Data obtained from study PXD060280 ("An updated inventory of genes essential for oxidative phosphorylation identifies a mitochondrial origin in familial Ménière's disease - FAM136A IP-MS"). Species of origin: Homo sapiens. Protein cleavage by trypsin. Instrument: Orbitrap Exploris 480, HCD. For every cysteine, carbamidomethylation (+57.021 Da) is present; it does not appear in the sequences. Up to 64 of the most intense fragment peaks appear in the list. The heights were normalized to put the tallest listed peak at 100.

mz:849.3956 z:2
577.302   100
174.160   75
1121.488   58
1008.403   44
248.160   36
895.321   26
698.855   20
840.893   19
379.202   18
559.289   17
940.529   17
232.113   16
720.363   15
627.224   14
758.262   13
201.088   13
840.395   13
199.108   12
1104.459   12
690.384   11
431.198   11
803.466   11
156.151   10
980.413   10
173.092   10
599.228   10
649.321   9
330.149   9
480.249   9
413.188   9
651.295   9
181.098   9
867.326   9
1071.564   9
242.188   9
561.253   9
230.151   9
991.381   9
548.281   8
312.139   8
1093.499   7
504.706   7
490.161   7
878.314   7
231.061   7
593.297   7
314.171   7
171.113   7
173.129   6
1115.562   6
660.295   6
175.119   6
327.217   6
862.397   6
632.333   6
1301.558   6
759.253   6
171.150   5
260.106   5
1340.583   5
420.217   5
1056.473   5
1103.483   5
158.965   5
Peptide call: CVDDHMHLIPTMTK (99%)
Mods: only the fixed ones
Monoisotopic mass: 1696.7735 Da
Mass error: +1.8 ppm
Protein: Protein FAM136A (FAM136A, Q96C01)
Precursor neutral mass: 1696.777 Da
Residues the ladder does not order: C1-V2, T13-K14
Fragment ions: internal-PT-CO = 171.113, internal-PT-H2O = 181.098, internal-PT = 199.108, y2-H2O = 230.151, internal-DD = 231.061, a2 = 232.113, y2 = 248.160, b2 = 260.106, internal-PTM-H2O = 312.139, internal-PTM = 330.149, y3 = 379.202, internal-PTMT = 431.198, y4 = 480.249, b4 = 490.161, b8²⁺ = 504.706, y5-H2O = 559.289, b9²⁺ = 561.253, y5 = 577.302, a5 = 599.228, b5 = 627.224, b11-H2O²⁺ = 651.295, b11²⁺ = 660.295, y6 = 690.384, b6 = 758.262, y7 = 803.466, precursor-H2O²⁺ = 840.395, precursor-NH3²⁺ = 840.893, a7 = 867.326, b7 = 895.321, y8 = 940.529, a8 = 980.413, b8 = 1008.403, y9 = 1071.564, a9 = 1093.499, b9-H2O = 1103.483, b9 = 1121.488